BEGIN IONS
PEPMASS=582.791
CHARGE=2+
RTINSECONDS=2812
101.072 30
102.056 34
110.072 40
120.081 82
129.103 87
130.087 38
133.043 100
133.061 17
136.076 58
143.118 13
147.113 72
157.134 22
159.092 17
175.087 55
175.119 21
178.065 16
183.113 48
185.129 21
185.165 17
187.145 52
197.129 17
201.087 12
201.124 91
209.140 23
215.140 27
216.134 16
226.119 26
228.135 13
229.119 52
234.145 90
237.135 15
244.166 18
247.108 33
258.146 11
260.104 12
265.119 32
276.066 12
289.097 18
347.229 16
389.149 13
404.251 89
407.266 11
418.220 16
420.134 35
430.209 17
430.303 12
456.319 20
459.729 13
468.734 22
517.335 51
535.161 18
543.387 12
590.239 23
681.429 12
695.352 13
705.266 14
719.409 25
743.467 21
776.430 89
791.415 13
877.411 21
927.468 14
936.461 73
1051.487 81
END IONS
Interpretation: LDC(cam)GW(ox)LGISK
Confidence: fairly confident
Runners-up: n/a
Mods: carbamidomethylation on C3 and oxidation on W5 | Chemical formula: C51H81N13O16S | Calculated mass: 1163.5645 Da | Explained intensity: 54% | Backbone bonds with an ion: 9 of 9 | Order not fixed by the main ion series: none
Peak annotations: y1-H2O 129.103, y1-NH3 130.087, immonium C(cam) 133.043, y1 147.113, immonium W 159.092, a2 201.124, y2-H2O 216.134, b2 229.119, y2 234.145, GIS internal 258.146, GW(ox) internal 260.104, DC(cam) internal 276.066, y3 347.229, b3 389.149, y4 404.251, C(cam)GW(ox) internal 420.134, GW(ox)LG internal 430.209, y8-H2O 2+ 459.729, y8 2+ 468.734, y5 517.335, DC(cam)GW(ox) internal 535.161, y6 719.409, y7 776.430, y8 936.461, y9 1051.487

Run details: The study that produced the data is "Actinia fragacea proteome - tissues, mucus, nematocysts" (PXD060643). Species sampled: Actinia fragacea. The proteins were cleaved with trypsin. Mass spectrometer: Q Exactive HF. Fragmentation method: HCD.